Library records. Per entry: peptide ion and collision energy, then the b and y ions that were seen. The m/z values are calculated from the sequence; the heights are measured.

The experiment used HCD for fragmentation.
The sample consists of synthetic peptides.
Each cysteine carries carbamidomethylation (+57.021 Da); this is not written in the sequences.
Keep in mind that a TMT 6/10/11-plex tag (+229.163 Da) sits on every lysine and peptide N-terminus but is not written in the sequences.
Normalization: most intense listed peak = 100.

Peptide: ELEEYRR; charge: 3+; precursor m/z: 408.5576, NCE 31
175.119 32 y_1
247.645 100 y_3 2+
312.167 28 y_4 2+
331.220 9 y_2
359.213 35 b_1
433.230 22 y_6 2+
472.297 35 b_2
525.277 15 b_6 2+
601.339 41 b_3
730.382 31 b_4
893.445 2 b_5

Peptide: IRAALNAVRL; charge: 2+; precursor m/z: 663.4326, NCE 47
132.102 3 y_1
288.203 12 y_2
343.254 26 b_1
377.760 9 b_5 2+
387.271 3 y_3
434.782 100 b_6 2+
458.309 6 y_4
470.301 38 b_7 2+
492.309 3 y_9 2+
499.355 12 b_2
519.835 12 b_8 2+
570.393 3 b_3
572.352 7 y_5
597.885 7 b_9 2+
641.430 7 b_4
685.436 3 y_6
754.514 11 b_5
756.473 7 y_7
827.510 10 y_8
868.557 31 b_6
939.594 23 b_7

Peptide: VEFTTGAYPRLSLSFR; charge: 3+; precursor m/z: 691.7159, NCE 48
175.119 100 y_1
322.187 14 y_2
329.239 55 b_1
409.219 8 y_3
458.281 95 b_2
488.290 6 y_8 2+
522.303 7 y_4
569.822 1 y_9 2+
605.350 34 b_3
609.336 14 y_5
633.851 2 y_11 2+
676.364 3 b_10 2+
684.375 2 y_12 2+
706.397 16 b_4
722.420 14 y_6
807.445 8 b_5
808.433 5 y_14 2+
864.466 20 b_6
935.504 9 b_7
1098.567 2 b_8
1266.695 1 y_11
1351.721 1 b_10

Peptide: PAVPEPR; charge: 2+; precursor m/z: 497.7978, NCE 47
175.119 83 y_1
272.172 100 y_2
327.223 3 b_1
398.260 99 b_2
497.328 67 b_3
498.267 15 y_4
597.336 3 y_5
668.373 5 y_6
723.424 7 b_5

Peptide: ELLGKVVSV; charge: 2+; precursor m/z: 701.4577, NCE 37
205.118 5 y_2
359.213 72 b_1
472.297 48 b_2
500.334 67 b_5 2+
549.868 100 b_6 2+
585.381 52 b_3
599.402 94 b_7 2+
642.402 12 b_4
642.918 34 b_8 2+
760.513 6 y_5
817.534 29 y_6
930.619 17 y_7
999.660 2 b_5
1043.703 20 y_8
1098.729 1 b_6

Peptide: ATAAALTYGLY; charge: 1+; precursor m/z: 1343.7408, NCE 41
182.081 1 y_1
301.207 29 b_1
402.255 43 b_2
473.292 72 b_3
544.329 100 b_4
615.366 64 b_5
728.450 15 b_6
829.498 4 b_7